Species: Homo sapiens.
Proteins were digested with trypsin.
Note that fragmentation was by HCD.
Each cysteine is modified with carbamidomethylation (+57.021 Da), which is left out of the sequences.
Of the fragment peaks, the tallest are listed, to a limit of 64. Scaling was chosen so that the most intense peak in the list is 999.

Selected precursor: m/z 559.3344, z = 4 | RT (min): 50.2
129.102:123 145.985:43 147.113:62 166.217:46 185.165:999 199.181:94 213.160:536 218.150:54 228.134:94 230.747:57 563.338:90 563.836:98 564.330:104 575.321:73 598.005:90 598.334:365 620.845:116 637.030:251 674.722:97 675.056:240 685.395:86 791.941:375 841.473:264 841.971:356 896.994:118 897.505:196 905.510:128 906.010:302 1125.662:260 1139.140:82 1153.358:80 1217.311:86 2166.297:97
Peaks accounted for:
147.113 y1 +K
218.150 y2 +A
1125.662 y10
563.338 y10++
620.845 y11++ +D
791.941 y14++ +DVK
841.473 y15++ +V
905.510 y16++ +Q
637.030 y17+++ +V
674.722 y18+++ +L
213.160 b2 +VL
129.102 y1-H2O
896.994 y16-NH3++
185.165 a2
228.134 internal VQ
563.836 y10++ isotope
841.971 y15++ isotope
Best hit: VLLVQVDVKDPQQALKELAK (prob. 90%)
Modifications: none
Theoretical neutral mass: 2233.3046 Da
Precursor error: +1.8 ppm
Explained intensity: 66%
Bonds covered: 9 of 19
Organism: Homo sapiens
Observed mass: 2233.308 Da
Stretches of unproven order: V1-L2, D7-K9, P11-L18